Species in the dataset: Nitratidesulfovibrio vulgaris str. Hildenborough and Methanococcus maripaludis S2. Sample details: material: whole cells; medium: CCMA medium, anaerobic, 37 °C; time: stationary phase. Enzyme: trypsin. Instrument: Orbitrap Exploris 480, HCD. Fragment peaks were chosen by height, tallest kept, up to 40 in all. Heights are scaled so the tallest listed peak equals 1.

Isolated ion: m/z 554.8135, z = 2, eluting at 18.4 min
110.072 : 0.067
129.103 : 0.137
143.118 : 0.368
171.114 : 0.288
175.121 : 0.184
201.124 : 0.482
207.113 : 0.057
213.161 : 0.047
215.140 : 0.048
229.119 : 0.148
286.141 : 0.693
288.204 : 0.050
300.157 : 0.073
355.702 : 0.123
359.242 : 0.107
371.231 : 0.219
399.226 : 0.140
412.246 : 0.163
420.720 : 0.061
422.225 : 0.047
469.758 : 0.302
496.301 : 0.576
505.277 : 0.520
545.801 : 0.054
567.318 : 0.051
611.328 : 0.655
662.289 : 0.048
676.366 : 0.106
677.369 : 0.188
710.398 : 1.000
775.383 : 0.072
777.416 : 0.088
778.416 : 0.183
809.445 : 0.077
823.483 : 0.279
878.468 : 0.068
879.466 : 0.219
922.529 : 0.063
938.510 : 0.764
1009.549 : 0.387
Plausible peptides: {"VADIVDHALR": "99%"}
Modifications: none
Molecular formula: C48H81N15O15
Monoisotopic mass: 1107.6037 Da
Matched intensity: 84%
Cleavages seen: 9 of 9
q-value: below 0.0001
Source protein: histidine kinase (zraS, Q725P2)
Location: 499-508
Assigned peaks: 110.07 imm. H, 143.12 a2, 171.11 b2, 175.12 y1, 201.12 internal DI-CO, 213.16 internal IV, 229.12 internal DI, 286.14 b3, 288.20 y2, 300.16 internal ADI, 355.70 y6 2+, 359.24 y3, 371.23 a4, 399.23 b4, 412.25 y7 2+, 469.76 y8 2+, 496.30 y4, 505.28 y9 2+, 545.80 precursor-H2O 2+, 611.33 y5, 710.40 y6, 823.48 y7, 938.51 y8, 1009.55 y9